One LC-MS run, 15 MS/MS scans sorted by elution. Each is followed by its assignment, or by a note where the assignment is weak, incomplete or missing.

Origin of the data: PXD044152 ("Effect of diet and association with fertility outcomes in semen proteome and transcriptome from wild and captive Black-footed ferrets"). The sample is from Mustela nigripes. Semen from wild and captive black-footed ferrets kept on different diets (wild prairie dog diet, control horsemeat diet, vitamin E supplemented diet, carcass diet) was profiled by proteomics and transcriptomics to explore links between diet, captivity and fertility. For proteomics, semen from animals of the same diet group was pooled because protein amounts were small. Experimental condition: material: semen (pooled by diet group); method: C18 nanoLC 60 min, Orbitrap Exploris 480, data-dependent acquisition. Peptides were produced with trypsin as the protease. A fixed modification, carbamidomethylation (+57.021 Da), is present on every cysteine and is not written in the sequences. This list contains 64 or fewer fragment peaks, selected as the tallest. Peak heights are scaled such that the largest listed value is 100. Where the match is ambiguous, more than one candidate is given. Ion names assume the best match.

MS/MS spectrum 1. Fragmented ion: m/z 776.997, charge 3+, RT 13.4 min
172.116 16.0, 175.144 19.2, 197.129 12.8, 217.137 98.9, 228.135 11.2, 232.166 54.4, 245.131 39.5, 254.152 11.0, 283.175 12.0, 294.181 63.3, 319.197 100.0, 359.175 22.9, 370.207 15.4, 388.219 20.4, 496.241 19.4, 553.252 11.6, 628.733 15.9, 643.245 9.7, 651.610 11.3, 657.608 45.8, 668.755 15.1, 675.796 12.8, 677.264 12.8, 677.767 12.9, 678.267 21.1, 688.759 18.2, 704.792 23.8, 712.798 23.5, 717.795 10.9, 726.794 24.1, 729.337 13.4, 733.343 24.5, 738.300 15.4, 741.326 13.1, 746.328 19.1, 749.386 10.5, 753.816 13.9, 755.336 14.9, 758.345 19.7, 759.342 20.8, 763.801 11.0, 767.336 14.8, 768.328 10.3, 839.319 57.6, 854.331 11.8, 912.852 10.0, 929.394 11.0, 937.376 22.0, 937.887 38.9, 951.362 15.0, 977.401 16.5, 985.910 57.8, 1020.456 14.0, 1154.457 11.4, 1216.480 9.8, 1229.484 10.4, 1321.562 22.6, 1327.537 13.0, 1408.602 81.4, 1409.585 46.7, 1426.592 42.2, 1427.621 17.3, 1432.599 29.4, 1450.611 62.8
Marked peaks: y(2)+ +FK 294.181, y(4)+ +SD 496.241, y(6)+ +CV 755.336, y(8)+ +HQ 1020.456, y(15)++ 937.376, y(16)++ +P 985.910, y(16)+++ 657.608, b(2)+ +ML 245.131, b(3)+ +N 359.175, y(16)-NH3++ 977.401, a(2)+ 217.137
Rank 1: MLNPPNHCETDHQCVSDFK - high, 90%

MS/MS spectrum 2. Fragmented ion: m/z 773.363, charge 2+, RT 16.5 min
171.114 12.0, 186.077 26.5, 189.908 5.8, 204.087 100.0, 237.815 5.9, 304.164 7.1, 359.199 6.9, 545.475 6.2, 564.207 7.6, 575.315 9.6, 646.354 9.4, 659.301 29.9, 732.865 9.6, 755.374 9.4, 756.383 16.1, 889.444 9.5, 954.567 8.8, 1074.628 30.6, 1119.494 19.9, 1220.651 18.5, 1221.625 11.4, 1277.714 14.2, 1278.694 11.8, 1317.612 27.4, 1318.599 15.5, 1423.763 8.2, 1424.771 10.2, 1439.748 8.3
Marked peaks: y(2)+ +ER 304.164, y(5)+ +TGL 575.315, y(6)+ +A 646.354, y(8)+ +DQ 889.444, y(10)+ +DD 1119.494, y(12)+ +PT 1317.612, y(12)++ 659.301
Rank 1: GGIPTDDDQATGLER selected as M+1 - high, 90%

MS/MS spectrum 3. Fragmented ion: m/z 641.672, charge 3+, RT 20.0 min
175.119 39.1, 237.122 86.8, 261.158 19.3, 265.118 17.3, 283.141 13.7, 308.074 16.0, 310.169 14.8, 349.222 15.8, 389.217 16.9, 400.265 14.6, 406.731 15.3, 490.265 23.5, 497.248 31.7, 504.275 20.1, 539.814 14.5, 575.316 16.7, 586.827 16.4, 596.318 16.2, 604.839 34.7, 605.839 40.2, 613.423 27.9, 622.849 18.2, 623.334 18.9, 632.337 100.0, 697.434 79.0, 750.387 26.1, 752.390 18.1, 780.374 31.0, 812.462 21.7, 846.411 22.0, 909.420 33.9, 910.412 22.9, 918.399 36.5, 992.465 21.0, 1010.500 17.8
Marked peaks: y(3)+ +PRK 400.265, y(6)+ +PTV 697.434, y(6)++ 349.222, y(7)+ +D 812.462, y(7)++ 406.731, b(4)+ 497.248, b(6)+ +PW 780.374, b(7)+ +E 909.420, b(8)-H2O+ 992.465
Rank 1: RNPEPWETVDPTVPRK selected as M+2 - high, 90%

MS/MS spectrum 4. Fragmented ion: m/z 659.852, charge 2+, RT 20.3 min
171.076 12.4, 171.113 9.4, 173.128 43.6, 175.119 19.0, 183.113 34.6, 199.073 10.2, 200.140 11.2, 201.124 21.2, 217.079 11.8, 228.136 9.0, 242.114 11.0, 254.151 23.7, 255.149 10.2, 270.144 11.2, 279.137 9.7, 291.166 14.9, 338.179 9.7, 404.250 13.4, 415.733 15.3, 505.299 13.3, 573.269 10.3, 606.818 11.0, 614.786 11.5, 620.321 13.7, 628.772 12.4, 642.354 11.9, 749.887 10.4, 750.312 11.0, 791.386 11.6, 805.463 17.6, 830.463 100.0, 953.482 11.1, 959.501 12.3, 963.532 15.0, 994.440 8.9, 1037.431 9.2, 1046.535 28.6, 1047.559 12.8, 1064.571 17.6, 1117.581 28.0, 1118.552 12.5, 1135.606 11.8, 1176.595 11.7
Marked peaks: y(3)+ +GSK 291.166, y(4)+ +L 404.250, y(5)+ +T 505.299, y(6)+ +D 620.321, y(8)+ +PL 830.463, y(8)++ 415.733, y(9)+ +E 959.501, y(10)+ +S 1046.535, y(11)+ +A 1117.581, b(2)+ +VT 201.124, b(2)-H2O+ 183.113, b(3)-H2O+ 254.151, a(2)+ 173.128, internal LG 171.113
Rank 1: VTASEPLDTLGSK selected as M+1 - very high, 99%

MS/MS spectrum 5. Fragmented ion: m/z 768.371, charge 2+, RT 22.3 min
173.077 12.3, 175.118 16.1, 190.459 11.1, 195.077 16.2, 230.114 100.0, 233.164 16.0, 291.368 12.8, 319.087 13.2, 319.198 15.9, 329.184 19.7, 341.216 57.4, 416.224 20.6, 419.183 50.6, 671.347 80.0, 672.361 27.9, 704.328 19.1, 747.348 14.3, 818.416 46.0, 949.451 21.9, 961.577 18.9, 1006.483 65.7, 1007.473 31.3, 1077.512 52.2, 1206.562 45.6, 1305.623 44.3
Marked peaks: y(1)+ +R 175.118, y(4)+ +PGS 416.224, y(7)+ +PAS 671.347, y(8)+ +F 818.416, y(9)+ +M 949.451, y(10)+ +G 1006.483, y(11)+ +A 1077.512, y(12)+ +E 1206.562, y(13)+ +V 1305.623, b(2)+ +TQ 230.114, b(3)+ +V 329.184
Rank 1: TQVEAGMFPASPGSR selected as M+1 - very high, 99%

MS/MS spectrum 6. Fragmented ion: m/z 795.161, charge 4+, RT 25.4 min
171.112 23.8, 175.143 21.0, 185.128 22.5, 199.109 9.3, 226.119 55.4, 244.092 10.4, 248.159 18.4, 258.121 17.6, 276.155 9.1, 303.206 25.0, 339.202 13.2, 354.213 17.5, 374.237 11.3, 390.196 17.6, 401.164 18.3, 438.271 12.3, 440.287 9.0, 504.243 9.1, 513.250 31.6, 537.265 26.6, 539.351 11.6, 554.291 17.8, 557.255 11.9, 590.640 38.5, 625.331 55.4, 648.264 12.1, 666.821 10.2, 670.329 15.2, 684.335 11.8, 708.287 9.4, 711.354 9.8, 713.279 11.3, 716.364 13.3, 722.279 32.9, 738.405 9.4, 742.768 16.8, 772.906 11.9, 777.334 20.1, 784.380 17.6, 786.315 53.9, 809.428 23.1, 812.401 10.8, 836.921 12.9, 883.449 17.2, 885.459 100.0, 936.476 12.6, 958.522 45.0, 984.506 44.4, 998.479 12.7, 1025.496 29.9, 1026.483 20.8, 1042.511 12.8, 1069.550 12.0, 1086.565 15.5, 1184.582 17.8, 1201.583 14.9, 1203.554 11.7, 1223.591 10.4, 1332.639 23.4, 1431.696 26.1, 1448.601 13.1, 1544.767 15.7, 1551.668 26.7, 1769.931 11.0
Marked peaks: y(2)+ +TK 248.159, y(8)+ 958.522, y(9)+ +Q 1086.565, y(10)+ +D 1201.583, y(11)+ +M 1332.639, y(11)++ 666.821, y(12)+ +V 1431.696, y(12)++ 716.364, y(13)++ +L 772.906, y(14)++ +Q 836.921, y(15)+ +P 1769.931, y(15)++ 885.459, y(15)+++ 590.640, y(17)++ +PT 984.506, y(21)++ 1184.582, b(2)+ +AL 185.128, b(7)+ 738.405, y(9)-NH3+ 1069.550, y(28)-NH3++ 1544.767, internal LPQ 339.202, internal PQK 354.213, internal PSTD 401.164, internal PQLV 438.271, internal PQKAE 554.291, internal PQKAEA 625.331, internal PQLVMD 684.335
Rank 1: ALPQKAEAPSTDPTPQLVMDQPEKENLTK selected as M+1 - high, 90%

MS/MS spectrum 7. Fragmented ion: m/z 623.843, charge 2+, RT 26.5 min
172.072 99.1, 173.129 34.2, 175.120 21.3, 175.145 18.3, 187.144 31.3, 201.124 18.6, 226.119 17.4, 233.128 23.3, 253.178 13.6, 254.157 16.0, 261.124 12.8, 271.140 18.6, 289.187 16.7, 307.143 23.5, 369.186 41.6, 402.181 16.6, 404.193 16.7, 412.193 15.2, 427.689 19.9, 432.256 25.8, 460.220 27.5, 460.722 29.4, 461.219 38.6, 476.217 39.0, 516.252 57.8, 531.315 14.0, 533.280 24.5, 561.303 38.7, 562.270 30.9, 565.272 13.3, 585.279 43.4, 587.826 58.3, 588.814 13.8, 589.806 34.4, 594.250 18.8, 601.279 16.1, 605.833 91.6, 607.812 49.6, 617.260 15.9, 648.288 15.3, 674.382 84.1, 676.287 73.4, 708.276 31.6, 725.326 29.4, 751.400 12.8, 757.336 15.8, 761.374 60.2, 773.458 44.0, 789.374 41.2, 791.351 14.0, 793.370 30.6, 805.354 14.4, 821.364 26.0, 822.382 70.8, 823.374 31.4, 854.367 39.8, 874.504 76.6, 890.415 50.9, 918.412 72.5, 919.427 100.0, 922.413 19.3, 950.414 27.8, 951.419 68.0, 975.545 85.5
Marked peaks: y(1)+ +R 175.120, y(4)+ +TVG 432.256, y(5)+ +E 561.303, y(6)+ +I 674.382, y(7)+ +V 773.458, y(8)+ +T 874.504, y(9)+ +T 975.545, b(2)+ +GN 172.072, b(3)+ +V 271.140
Rank 1: GNVTTVIETVGR selected as M+1 - very high, 99%

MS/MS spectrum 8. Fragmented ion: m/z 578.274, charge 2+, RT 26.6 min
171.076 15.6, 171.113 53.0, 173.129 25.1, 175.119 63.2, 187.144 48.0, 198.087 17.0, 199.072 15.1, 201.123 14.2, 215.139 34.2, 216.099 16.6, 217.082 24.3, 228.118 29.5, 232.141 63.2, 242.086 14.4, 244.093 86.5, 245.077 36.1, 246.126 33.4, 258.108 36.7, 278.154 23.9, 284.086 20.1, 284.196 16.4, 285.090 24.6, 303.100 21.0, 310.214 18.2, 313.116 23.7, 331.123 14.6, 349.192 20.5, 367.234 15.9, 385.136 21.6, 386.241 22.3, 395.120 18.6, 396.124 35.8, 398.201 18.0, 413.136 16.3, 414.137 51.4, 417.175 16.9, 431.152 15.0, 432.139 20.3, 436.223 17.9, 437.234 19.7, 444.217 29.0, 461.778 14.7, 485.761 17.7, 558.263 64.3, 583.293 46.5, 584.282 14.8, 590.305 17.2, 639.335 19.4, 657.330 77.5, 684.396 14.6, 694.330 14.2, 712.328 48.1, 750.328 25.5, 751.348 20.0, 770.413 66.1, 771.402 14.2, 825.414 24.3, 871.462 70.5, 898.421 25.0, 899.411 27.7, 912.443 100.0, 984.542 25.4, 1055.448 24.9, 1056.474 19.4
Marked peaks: y(2)+ +MK 278.154, y(3)+ +A 349.192, y(4)+ +S 436.223, y(5)+ +F 583.293, y(6)+ +E 712.328, y(7)+ +L 825.414, y(8)+ +S 912.443, b(2)+ +N(deam)Q 244.093, b(3)+ +S 331.123, b(4)+ +L 444.217, y(6)-H2O+ 694.330, b(3)-H2O+ 313.116, a(2)+ 216.099
Rank 1: N(deam)QSLEFSAMK - moderate, 80% or NQ(deam)SLEFSAMK - very low, 15%

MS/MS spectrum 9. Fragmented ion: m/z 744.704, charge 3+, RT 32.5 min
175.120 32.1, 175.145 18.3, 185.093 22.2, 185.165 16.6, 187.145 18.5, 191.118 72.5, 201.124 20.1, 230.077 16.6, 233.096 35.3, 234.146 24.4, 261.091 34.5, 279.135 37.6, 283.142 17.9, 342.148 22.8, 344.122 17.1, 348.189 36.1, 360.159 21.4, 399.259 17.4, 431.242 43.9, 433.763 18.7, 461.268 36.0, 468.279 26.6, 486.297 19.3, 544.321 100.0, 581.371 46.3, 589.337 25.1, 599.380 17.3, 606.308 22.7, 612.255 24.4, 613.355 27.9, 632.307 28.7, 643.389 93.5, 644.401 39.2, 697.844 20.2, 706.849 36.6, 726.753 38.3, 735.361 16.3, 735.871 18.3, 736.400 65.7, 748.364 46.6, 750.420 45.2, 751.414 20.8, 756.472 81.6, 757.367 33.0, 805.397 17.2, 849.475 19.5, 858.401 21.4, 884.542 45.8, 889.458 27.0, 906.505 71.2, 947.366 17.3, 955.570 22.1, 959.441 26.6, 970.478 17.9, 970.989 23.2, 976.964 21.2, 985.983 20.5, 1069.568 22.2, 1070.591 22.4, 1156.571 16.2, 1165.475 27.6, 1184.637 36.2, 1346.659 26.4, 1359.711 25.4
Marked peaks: y(1)+ +R 175.120, y(3)+ +QQ 431.242, y(4)+ +L 544.321, y(5)+ +V 643.389, y(6)+ +L 756.472, y(7)+ +Q 884.542, y(8)+ +A 955.570, y(9)+ +D 1070.591, y(10)+ +N 1184.637, b(2)+ +EM 261.091, b(3)+ +V 360.159, b(3)-H2O+ 342.148, a(2)+ 233.096
Rank 1: EMVATQQQMNDAQLVLQQR selected as M+1 - very high, 98%

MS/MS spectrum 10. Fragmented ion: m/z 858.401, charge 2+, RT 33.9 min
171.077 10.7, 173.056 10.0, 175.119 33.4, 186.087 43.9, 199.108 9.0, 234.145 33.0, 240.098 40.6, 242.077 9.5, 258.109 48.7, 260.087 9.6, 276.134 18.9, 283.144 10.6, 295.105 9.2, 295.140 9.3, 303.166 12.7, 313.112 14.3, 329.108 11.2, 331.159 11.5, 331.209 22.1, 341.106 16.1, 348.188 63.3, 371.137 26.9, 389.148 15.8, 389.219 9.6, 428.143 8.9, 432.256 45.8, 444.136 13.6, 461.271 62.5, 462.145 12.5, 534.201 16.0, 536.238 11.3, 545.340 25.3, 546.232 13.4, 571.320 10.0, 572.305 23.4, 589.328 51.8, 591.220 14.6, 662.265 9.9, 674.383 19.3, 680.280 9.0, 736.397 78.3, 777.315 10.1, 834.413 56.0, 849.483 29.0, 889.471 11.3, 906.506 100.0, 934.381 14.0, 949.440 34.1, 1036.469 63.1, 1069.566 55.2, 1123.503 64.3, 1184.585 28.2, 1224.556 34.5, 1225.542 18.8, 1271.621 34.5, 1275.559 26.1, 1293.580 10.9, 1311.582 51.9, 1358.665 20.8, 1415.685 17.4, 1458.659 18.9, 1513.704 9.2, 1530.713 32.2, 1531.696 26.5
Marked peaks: y(2)+ +SK 234.145, y(3)+ +N 348.188, y(4)+ +L 461.271, y(5)+ +Q 589.328, y(6)+ +F 736.397, y(7)+ +L 849.483, y(8)+ +G 906.506, y(9)+ +Y 1069.566, y(10)+ +D 1184.585, y(11)+ +S 1271.621, y(12)+ +S 1358.665, y(13)+ +G 1415.685, y(14)+ +N(deam) 1530.713, b(2)+ +NA 186.087, y(3)-NH3+ 331.159, y(5)-H2O+ 571.320, y(5)-NH3+ 572.305, y(8)-NH3+ 889.471, b(4)-NH3+ 341.106, b(5)-NH3+ 428.143, internal N(deam)G 173.056, internal N(deam)GS-H2O 242.077, internal N(deam)GS 260.087, internal FQ 276.134, internal LFQ 389.219
Rank 1: NAN(deam)GSSDYGLFQLNSK - very high, 99%

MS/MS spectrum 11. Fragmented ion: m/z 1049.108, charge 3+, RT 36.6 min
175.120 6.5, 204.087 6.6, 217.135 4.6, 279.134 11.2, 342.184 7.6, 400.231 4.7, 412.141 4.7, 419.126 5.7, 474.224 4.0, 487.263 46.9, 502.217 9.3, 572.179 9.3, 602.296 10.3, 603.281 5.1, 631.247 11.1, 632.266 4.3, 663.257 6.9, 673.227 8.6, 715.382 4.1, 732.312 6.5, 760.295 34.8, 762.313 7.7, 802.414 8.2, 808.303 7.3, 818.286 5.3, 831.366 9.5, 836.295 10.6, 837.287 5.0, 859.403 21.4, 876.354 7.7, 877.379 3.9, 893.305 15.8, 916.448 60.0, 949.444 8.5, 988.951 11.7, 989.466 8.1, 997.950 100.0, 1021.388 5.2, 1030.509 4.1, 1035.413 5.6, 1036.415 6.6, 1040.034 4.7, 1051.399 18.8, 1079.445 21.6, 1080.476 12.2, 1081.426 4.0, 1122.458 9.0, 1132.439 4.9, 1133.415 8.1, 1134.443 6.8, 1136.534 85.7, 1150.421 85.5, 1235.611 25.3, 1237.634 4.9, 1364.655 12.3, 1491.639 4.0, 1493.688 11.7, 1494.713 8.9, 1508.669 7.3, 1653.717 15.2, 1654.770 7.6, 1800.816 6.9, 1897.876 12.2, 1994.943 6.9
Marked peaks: y(1)+ +R 175.120, y(4)+ +GPA 400.231, y(5)+ +S 487.263, y(6)+ +D 602.296, y(7)+ +I 715.382, y(8)+ +S 802.414, y(10)+ +GG 916.448, y(12)+ +GY 1136.534, y(13)+ +V 1235.611, y(14)+ +E 1364.655, y(15)+ +E 1493.688, y(16)+ +C 1653.717, y(17)+ +F 1800.816, y(18)+ +P 1897.876, y(18)++ 949.444, y(19)++ +P 997.950, b(3)+ +NCH 412.141, b(4)+ +C 572.179, b(5)+ +T 673.227, b(6)+ +Y 836.295, b(7)+ +G 893.305, b(9)+ +WA 1150.421, y(19)-H2O++ 988.951, b(6)-H2O+ 818.286, b(9)-NH3+ 1133.415, b(19)-H2O++ 1134.443, internal PPF 342.184, internal CEE 419.126, internal PPFC 502.217, internal PFCEEV 762.313
Rank 1: NCHCTYGWAPPFCEEVGYGGSIDSGPAR selected as M+1 - very high, 99%

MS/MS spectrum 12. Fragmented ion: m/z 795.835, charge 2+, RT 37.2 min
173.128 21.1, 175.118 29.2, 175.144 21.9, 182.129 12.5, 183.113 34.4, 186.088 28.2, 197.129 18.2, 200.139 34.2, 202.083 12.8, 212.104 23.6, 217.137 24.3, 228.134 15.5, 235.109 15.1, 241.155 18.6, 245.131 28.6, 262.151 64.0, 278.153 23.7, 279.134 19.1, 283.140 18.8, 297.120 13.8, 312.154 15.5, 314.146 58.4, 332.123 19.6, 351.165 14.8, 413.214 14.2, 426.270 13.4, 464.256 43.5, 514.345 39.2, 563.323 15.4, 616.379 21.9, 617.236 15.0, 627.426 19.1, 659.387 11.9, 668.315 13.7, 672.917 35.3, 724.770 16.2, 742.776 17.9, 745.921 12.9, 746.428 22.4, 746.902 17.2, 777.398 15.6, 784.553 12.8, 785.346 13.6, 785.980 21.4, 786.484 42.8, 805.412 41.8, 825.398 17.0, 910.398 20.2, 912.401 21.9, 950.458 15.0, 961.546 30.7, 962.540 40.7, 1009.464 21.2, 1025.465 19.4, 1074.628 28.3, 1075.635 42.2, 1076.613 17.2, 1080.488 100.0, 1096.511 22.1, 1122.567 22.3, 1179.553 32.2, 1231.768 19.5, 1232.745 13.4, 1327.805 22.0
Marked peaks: y(1)+ +R 175.118, y(5)+ 668.315, y(7)+ +ED 912.401, y(8)+ +I 1025.465, y(9)+ +A 1096.511
Rank 1: ADFCAIEDIYCGR selected as M+1 - low, 55%

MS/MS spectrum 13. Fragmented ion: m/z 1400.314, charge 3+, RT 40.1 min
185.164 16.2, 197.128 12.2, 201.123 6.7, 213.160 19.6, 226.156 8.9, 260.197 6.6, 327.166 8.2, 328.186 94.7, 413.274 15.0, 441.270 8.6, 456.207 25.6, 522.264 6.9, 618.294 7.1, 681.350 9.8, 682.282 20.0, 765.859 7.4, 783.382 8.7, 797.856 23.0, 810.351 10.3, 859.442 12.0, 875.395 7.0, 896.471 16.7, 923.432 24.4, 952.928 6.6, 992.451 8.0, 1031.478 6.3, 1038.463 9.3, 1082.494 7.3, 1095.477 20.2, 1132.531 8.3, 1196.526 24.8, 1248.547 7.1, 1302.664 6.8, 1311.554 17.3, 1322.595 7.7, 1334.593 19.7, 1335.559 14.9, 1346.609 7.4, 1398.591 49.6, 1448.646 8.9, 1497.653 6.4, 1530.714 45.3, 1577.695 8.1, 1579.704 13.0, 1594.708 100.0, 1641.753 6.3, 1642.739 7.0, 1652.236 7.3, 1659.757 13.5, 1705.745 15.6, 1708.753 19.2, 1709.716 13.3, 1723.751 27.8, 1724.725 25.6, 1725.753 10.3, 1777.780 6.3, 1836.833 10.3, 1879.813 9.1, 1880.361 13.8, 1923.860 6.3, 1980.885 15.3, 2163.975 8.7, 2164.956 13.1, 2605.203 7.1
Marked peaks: y(2)+ +LK 260.197, y(4)+ +M(ox)D 522.264, y(5)+ +C 682.282, y(6)+ +Q 810.351, y(7)+ +L 923.432, y(8)+ +D 1038.463, y(9)+ +G 1095.477, y(10)+ +T 1196.526, y(11)+ +D 1311.554, y(12)+ +S 1398.591, y(13)+ +V 1497.653, y(14)+ +P 1594.708, y(14)++ 797.856, y(15)+ +E 1723.751, y(16)+ +I 1836.833, y(17)+ +S 1923.860, y(18)+ +G 1980.885, b(2)+ +VL 213.160, b(3)+ +D 328.186, b(4)+ +L 441.270, b(8)+ 896.471, y(5)-CH4SO+ 618.294, y(9)-CH4SO+ 1031.478, y(10)-CH4SO+ 1132.531, y(12)-CH4SO+ 1334.593, y(14)-CH4SO+ 1530.714, y(14)-CH4SO++ 765.859, y(15)-CH4SO+ 1659.757, y(15)-H2O+ 1705.745, y(30)-H2O++ 1642.739, a(2)+ 185.164, a(4)+ 413.274, internal PV 197.128, internal SI 201.123, internal PK 226.156, internal PTQ 327.166, internal PTQE 456.207
Rank 1: VLDLPTQEPKPGSTCYTSGWGSIEPVSDTGDLQCM(ox)DLK selected as M+1 - very high, 98%

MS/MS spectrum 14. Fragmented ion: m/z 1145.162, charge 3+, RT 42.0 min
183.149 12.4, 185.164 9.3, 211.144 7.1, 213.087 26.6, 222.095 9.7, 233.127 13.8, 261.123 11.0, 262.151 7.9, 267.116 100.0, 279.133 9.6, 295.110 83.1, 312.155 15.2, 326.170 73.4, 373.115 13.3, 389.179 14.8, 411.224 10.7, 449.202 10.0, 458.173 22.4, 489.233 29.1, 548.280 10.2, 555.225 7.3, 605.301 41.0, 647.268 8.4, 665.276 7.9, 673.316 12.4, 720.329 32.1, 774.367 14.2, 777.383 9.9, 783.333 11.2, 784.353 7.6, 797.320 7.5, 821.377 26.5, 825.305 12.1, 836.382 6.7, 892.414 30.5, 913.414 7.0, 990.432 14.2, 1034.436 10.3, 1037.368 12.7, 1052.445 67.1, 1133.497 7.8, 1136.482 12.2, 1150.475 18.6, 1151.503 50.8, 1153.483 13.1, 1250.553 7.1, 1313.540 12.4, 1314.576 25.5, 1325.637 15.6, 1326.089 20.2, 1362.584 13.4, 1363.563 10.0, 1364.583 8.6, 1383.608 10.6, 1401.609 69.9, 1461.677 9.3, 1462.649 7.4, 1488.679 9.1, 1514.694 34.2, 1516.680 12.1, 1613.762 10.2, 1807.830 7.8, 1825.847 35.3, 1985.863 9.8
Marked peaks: y(3)+ +TYK 411.224, y(4)+ +H 548.280, y(5)+ +G 605.301, y(6)+ +N(deam) 720.329, y(7)+ +T 821.377, y(8)+ +A 892.414, y(9)+ +C 1052.445, y(10)+ +V 1151.503, y(11)+ +Y 1314.576, y(12)+ +S 1401.609, y(13)+ +I 1514.694, y(14)+ +V 1613.762, y(16)+ +PD 1825.847, y(16)++ 913.414, y(17)+ +C 1985.863, b(2)+ +MY 295.110, b(3)+ +Y 458.173, b(4)+ +P 555.225, b(6)+ +LD 783.333, y(9)-H2O+ 1034.436, y(10)-H2O+ 1133.497, y(12)-H2O+ 1383.608, y(16)-H2O+ 1807.830, a(2)+ 267.116, internal PL-CO 183.149, internal PL 211.144, internal DP 213.087, internal YP-CO 233.127, internal YP 261.123, internal PDV 312.155, internal PLD 326.170, internal CPD 373.115, internal PSYT 449.202, internal YPLD 489.233, internal PSYTSE 665.276, internal PLDPSY 673.316
Rank 1: MYYPLDPSYTSECPDVISYVCATN(deam)GHTYK selected as M+1 - high, 90%

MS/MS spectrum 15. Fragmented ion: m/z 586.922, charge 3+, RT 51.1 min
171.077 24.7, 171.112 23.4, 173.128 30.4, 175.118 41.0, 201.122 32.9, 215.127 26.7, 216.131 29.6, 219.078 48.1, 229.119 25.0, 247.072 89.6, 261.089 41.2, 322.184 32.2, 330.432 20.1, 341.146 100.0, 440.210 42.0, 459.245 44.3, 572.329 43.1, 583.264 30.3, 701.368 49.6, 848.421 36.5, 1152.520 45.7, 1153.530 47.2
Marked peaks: y(1)+ +R 175.118, y(2)+ +F 322.184, y(3)+ +H 459.245, y(4)+ +I 572.329, y(5)+ +E 701.368, y(9)+ 1152.520, b(2)+ +MD 247.072, a(2)+ 219.078, internal EV-CO 201.122, internal EV 229.119, internal ME 261.089, y(9)+ M+1 1153.530
Rank 1: MDMEVGSCFEIHFR selected as M+1 - very high, 99%